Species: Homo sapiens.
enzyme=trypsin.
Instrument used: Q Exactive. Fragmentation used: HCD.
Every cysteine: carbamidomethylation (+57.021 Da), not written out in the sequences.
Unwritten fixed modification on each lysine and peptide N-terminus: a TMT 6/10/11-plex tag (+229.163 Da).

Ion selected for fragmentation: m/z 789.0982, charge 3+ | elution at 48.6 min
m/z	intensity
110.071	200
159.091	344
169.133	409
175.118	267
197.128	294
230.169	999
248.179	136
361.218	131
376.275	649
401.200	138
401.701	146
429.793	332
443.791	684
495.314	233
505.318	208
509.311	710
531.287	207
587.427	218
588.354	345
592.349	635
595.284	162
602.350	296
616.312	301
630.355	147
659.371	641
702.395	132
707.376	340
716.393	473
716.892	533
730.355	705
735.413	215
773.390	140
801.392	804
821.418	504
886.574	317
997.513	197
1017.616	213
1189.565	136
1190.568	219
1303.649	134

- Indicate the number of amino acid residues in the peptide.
  The peptide has 14 residues.

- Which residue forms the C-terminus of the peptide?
  K, lysine.

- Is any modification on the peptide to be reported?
  No, none to report.

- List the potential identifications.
  KLGEMWNNLNDSEK
Chance of being right: 0.99
Runners-up: nothing close

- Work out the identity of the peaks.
  159.091 is immonium W; 230.169 is cleaved tag; 376.275 is y1; 443.791 is b4(2+); 505.318 is y2; 509.311 is b5(2+); 587.427 is b1; 592.349 is y3; 602.350 is b6(2+); 659.371 is b7(2+); 707.376 is y4; 716.393 is b8(2+); 716.892 is b8(2+)+i; 821.418 is y5; 886.574 is b4; 1017.616 is b5

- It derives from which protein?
  High mobility group protein B3 (HMGB3, O15347), residues 126 to 139.

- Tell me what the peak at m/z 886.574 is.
  The ion b4 accounts for m/z 886.574: the first 4 residues (KLGE), charge 1+.

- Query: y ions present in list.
  y1, y2, y3, y4 and y5.

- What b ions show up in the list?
  b1, b4, b5, b6, b7 and b8.